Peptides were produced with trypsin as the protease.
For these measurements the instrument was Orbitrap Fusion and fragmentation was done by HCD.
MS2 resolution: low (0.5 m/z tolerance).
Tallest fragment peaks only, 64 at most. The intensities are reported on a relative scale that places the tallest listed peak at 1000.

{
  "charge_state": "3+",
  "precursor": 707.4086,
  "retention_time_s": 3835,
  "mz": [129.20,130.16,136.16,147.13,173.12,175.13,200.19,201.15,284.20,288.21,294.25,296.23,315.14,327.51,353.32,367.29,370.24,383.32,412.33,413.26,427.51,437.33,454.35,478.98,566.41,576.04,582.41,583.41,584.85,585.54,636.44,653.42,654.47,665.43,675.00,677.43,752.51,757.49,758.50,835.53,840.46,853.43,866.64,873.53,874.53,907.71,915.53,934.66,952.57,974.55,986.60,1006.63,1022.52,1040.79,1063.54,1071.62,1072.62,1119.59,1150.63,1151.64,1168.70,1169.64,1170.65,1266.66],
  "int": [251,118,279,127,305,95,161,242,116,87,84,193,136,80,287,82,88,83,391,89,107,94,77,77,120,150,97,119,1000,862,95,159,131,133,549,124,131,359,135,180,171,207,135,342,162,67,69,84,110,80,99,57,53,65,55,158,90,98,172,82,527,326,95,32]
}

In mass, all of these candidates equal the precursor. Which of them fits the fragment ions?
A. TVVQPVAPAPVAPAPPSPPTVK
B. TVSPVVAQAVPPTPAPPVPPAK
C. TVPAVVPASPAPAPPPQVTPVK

The answer is B, TVSPVVAQAVPPTPAPPVPPAK. b and y ions matched to peaks: 3 for A, 16 for B and 2 for C.

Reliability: secure, 99%
Explained peaks: 147.13 -> y1, 315.14 -> y3, 412.33 -> y4, 353.32 -> y7++, 873.53 -> y9, 437.33 -> y9++, 974.55 -> y10, 1071.62 -> y11, 1168.70 -> y12, 584.85 -> y12++, 201.15 -> b2, 288.21 -> b3, 583.41 -> b6, 853.43 -> b9, 952.57 -> b10, 129.20 -> y1-H2O, 200.19 -> y2-H2O, 1150.63 -> y12-H2O, 367.29 -> b4-H2O, 636.44 -> b7-H2O, 835.53 -> b9-H2O, 173.12 -> a2, 413.26 -> y4 M+1, 874.53 -> y9 M+1, 1072.62 -> y11 M+1, 1151.64 -> y12-H2O M+1, 1169.64 -> y12 M+1